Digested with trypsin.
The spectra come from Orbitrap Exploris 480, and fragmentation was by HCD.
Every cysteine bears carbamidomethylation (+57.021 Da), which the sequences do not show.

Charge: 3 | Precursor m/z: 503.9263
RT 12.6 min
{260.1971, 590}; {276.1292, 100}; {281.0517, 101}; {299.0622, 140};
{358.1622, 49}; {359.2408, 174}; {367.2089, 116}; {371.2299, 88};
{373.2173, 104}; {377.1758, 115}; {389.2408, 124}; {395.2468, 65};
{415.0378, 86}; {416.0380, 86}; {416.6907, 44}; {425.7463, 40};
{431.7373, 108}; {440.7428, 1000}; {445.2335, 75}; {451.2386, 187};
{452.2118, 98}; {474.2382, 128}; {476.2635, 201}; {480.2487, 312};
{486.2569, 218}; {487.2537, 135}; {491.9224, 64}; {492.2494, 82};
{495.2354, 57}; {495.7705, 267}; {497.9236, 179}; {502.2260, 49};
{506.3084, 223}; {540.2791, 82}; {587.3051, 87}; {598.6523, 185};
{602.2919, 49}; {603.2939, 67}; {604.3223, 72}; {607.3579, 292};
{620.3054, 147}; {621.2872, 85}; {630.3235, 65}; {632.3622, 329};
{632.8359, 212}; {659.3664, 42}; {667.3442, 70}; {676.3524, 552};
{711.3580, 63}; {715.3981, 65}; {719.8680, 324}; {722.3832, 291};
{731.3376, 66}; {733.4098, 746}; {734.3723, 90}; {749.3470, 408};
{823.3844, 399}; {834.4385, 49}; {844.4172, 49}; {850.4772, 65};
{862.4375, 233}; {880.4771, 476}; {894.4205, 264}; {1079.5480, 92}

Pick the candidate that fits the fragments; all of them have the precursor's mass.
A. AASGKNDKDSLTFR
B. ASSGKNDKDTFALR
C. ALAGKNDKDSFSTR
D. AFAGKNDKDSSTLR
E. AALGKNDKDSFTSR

B; ASSGKNDKDTFALR.

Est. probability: 99%
Annotation: 676.3524 (y12 2+); 719.8680 (y13 2+); 480.2487 (y13 3+); 607.3579 (y5); 722.3832 (y6); 506.3084 (y4); 632.8359 (y11 2+); 451.2386 (y12 3+); 497.9236 (prec-H2O 3+); 359.2408 (y3); 452.2118 (b9 2+); 1079.5480 (y9); 540.2791 (y9 2+); 604.3223 (y10 2+); 667.3442 (y12-H2O 2+); 850.4772 (y7); 711.3580 (y13-NH3 2+); 425.7463 (y7 2+)
Another precursor seems to contribute: GAFTKDELK, 2+, precursor 504.77. Ions: 260.1971 (y2); 389.2408 (y3); 620.3054 (b6); 632.3622 (y5); 733.4098 (y6); 749.3470 (b7); 880.4771 (y7)